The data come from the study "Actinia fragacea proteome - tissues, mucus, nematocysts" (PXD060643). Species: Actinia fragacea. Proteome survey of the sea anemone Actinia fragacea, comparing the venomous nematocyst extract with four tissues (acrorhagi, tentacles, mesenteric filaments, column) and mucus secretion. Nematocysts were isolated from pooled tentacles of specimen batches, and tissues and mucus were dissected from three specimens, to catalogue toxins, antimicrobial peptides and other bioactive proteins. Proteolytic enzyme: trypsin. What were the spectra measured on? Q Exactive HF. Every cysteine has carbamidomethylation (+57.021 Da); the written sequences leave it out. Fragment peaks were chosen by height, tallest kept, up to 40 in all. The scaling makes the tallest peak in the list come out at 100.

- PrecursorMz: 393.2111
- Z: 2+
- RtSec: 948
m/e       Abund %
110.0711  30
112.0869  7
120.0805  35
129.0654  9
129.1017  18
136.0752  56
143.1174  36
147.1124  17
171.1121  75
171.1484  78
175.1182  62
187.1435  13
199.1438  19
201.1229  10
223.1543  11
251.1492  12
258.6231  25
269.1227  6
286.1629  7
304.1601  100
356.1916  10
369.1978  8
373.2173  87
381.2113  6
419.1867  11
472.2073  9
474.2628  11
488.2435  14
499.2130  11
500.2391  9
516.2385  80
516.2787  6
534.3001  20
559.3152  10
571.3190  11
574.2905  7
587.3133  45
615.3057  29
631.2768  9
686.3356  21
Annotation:
* 112.0869 = imm. R-NH3
* 143.1174 = a2
* 171.1121 = b2
* 175.1182 = y1
* 258.6231 = y4++
* 304.1601 = y2
* 419.1867 = y3
* 499.2130 = y4-NH3
* 516.2385 = y4
* 615.3057 = y5
Sequences that fit:
1) VAVPDER - 0.99
Mods: none
Calculated monoisotopic mass: 784.4079 Da
Error: -0.3 ppm
Intensity explained: 42%
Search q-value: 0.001
Source protein: Obg-like ATPase 1 (LOC116297917, A0A6P8I3M8)
Residues the ladder does not order: V1-A2